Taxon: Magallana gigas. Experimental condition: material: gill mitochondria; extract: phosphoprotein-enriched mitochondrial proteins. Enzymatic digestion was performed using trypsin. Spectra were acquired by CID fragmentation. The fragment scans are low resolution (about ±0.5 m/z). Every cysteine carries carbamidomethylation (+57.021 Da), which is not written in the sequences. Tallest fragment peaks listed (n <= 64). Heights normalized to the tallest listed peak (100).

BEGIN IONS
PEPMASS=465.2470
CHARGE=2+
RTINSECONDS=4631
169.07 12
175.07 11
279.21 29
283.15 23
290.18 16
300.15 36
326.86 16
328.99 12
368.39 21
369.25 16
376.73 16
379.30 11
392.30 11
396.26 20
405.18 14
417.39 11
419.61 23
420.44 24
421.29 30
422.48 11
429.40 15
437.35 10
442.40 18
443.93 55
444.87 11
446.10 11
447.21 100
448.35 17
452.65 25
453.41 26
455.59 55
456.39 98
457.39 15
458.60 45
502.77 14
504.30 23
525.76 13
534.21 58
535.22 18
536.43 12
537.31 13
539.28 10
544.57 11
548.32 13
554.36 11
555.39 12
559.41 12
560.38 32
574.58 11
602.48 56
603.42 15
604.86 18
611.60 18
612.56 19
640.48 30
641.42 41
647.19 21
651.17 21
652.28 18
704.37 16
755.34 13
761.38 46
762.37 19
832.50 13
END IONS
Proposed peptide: PANILMDR
Estimated probability: 0.99
PTMs: none
Chemical formula: C39H68N12O12S
Share of listed intensity explained: 30%
Bonds covered: 7 of 7
Cleavage: one end was not made by the enzyme
Order not shown by the fragments: none
What each peak is:
b2 169.07
y1 175.07
b3 283.15
y2 290.18
b4-NH3 379.30
b4 396.26
y3 421.29
y3 13C 422.48
precursor-H2O++ 456.39
y4 534.21
y4 13C 535.22
b6 640.48
y5 647.19
b7 755.34
y6 761.38
y6 13C 762.37
y7 832.50